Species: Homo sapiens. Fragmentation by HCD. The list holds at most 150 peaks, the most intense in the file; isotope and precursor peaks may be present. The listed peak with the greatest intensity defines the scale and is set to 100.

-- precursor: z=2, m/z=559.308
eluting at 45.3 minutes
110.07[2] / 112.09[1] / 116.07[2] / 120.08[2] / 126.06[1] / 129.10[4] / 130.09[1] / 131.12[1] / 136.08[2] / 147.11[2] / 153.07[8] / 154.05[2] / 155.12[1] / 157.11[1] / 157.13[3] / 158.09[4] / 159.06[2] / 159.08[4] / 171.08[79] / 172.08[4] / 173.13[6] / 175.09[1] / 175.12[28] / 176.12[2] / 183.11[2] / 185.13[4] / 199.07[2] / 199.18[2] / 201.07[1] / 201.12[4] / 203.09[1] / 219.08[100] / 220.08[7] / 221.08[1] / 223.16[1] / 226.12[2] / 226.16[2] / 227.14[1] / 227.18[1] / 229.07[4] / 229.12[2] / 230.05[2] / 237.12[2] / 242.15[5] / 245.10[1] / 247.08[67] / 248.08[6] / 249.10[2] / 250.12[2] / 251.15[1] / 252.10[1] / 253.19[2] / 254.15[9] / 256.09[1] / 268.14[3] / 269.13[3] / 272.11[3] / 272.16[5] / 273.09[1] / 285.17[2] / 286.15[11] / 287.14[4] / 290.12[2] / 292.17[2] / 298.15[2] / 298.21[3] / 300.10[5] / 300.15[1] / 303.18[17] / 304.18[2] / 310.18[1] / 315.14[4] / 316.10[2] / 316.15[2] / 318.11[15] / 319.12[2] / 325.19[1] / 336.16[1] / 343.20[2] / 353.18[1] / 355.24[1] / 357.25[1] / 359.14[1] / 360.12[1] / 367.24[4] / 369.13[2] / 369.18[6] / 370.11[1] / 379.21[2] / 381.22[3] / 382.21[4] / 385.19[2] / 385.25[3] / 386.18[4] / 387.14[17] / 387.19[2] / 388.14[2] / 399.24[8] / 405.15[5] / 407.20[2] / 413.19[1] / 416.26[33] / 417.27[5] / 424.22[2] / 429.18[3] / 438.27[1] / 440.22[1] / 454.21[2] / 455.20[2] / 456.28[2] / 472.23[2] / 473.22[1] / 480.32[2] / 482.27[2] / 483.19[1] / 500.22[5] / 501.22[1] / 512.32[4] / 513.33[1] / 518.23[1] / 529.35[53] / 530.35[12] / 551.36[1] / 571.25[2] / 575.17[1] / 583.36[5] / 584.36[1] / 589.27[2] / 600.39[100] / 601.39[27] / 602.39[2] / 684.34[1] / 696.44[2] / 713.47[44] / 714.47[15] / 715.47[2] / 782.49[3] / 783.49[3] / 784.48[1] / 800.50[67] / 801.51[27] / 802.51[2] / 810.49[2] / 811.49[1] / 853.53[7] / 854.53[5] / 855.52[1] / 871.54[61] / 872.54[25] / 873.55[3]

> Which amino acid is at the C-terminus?
The residue is arginine (R).

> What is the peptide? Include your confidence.
DMASLALLQR
Posterior probability: 99%

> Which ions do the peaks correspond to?
112.09,imm. R-NH3
157.11,y1-H2O+
157.13,LA-CO internal
158.09,y1-NH3+
159.08,AS internal
173.13,SL-CO internal
175.09,MA-CO internal
175.12,y1+
176.12,y1+ M+1
183.11,SL-H2O internal
185.13,LA internal
199.18,LL-CO internal
201.12,SL internal
203.09,MA internal
219.08,a2+
220.08,a2+ M+1
227.18,LL internal
229.07,b2-H2O+
242.15,LQ internal
247.08,b2+
248.08,b2+ M+1
254.15,ASL-H2O internal
272.16,ASL internal
285.17,y2-H2O+
286.15,y2-NH3+
290.12,a3+
298.21,LAL internal
300.10,b3-H2O+
303.18,y2+
304.18,y2+ M+1
318.11,b3+
319.12,b3+ M+1
343.20,ASLA internal
355.24,LLQ internal
385.25,SLAL internal
387.14,b4-H2O+
388.14,b4-H2O+ M+1
399.24,y3-NH3+
405.15,b4+
416.26,y3+
417.27,y3+ M+1
500.22,b5-H2O+
501.22,b5-H2O+ M+1
512.32,y4-NH3+
513.33,y4-NH3+ M+1
518.23,b5+
529.35,y4+
530.35,y4+ M+1
571.25,b6-H2O+
583.36,y5-NH3+
584.36,y5-NH3+ M+1
589.27,b6+
600.39,y5+
601.39,y5+ M+1
602.39,y5+ M+2
684.34,b7-H2O+
696.44,y6-NH3+
713.47,y6+
714.47,y6+ M+1
782.49,y7-H2O+
800.50,y7+
801.51,y7+ M+1
802.51,y7+ M+2
853.53,y8-H2O+
854.53,y8-H2O+ M+1
871.54,y8+
872.54,y8+ M+1
873.55,y8+ M+2

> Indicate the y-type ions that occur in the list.
y1, y2, y3, y4, y5, y6, y7 and y8.